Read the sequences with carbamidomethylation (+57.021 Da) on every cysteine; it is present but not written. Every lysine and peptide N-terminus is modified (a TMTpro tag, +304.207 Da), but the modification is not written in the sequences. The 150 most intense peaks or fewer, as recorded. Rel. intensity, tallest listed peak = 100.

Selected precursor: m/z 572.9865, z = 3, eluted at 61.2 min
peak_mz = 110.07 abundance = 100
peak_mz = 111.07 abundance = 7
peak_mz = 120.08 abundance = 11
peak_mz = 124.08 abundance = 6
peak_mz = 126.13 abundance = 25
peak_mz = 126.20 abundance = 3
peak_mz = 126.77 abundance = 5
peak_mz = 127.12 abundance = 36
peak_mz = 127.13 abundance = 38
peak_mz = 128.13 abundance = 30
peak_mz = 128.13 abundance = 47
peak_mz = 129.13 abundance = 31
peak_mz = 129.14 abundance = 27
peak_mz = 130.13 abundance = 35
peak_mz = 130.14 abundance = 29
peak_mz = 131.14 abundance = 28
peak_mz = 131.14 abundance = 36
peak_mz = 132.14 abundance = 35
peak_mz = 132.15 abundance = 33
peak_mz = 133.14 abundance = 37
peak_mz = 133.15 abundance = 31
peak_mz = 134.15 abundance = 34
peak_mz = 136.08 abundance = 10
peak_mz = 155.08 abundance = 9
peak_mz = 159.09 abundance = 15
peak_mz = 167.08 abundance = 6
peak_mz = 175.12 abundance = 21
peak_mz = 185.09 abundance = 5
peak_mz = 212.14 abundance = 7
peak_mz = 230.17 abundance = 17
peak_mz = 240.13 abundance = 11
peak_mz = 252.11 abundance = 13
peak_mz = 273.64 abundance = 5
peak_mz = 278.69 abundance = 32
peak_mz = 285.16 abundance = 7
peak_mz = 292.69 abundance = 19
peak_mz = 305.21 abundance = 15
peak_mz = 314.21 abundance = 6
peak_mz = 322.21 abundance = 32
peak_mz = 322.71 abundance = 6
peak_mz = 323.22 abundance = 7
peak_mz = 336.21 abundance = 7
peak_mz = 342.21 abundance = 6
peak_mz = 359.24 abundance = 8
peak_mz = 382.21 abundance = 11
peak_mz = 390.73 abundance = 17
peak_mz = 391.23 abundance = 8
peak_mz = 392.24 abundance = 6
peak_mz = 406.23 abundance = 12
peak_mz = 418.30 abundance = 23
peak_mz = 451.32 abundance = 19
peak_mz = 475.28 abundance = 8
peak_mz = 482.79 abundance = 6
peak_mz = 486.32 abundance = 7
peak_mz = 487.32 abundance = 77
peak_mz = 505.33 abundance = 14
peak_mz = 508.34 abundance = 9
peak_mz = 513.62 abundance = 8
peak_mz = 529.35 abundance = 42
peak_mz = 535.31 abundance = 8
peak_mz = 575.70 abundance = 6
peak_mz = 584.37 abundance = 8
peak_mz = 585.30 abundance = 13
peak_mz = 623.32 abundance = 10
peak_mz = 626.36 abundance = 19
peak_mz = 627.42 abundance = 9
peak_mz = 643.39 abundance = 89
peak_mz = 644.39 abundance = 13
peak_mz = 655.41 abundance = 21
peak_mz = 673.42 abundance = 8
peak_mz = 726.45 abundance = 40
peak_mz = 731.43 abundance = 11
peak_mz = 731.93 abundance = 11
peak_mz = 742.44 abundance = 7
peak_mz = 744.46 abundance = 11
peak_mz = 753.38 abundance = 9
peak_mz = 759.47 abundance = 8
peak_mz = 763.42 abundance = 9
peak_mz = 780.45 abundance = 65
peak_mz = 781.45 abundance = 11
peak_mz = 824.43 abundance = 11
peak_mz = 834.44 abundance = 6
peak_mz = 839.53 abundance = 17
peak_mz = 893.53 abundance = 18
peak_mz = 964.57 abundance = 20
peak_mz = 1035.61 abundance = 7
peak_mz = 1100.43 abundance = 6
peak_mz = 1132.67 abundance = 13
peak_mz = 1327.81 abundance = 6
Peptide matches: {"LS(ph)PAALHNGLLAR": 0.99}
PTMs: phosphorylation on S2
Theoretical neutral mass: 1715.9408 Da
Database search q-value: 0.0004
Source protein: Fibrosin-1-like protein (FBRSL1, Q9HCM7)
Location: 976-988
Protein's organism: Homo sapiens
Observed mass: 1715.938 Da
Order taken from the database: L11-A12
Labelled peaks: imm. H 110.07 | imm. H iso1 111.07 | tag reporter 126.13 | tag reporter 127.12 | tag reporter 127.13 | tag reporter 128.13 | tag reporter 128.13 | tag reporter 129.13 | tag reporter 129.14 | tag reporter 130.13 | tag reporter 130.14 | tag reporter 131.14 | tag reporter 131.14 | tag reporter 132.14 | tag reporter 132.15 | tag reporter 133.14 | tag reporter 133.15 | tag reporter 134.15 | y(1) 175.12 | PAA internal 240.13 | HN internal 252.11 | NGL internal 285.16 | whole tag 305.21 | y(3)-NH3 342.21 | y(3) 359.24 | y(7)-NH3^2 382.21 | y(7)^2 390.73 | y(7)^2 iso1 391.23 | b(1) 418.30 | y(9)^2 482.79 | b(2)-H3PO4 487.32 | y(5) 529.35 | b(3)-H3PO4 584.37 | b(2) 585.30 | b(9)^2 623.32 | y(6)-NH3 626.36 | y(6) 643.39 | y(6) iso1 644.39 | b(4)-H3PO4 655.41 | b(5)-H3PO4 726.45 | b(4) 753.38 | y(7)-NH3 763.42 | y(7) 780.45 | y(7) iso1 781.45 | b(5) 824.43 | b(6)-H3PO4 839.53 | y(8) 893.53 | y(9) 964.57 | y(10) 1035.61 | y(11) 1132.67

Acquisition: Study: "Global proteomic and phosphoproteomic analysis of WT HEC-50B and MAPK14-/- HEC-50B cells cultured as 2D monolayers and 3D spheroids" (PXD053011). Sampled organism(s): Homo sapiens. Enzymatic digestion was performed using trypsin. Acquired on Orbitrap Exploris 480 with HCD.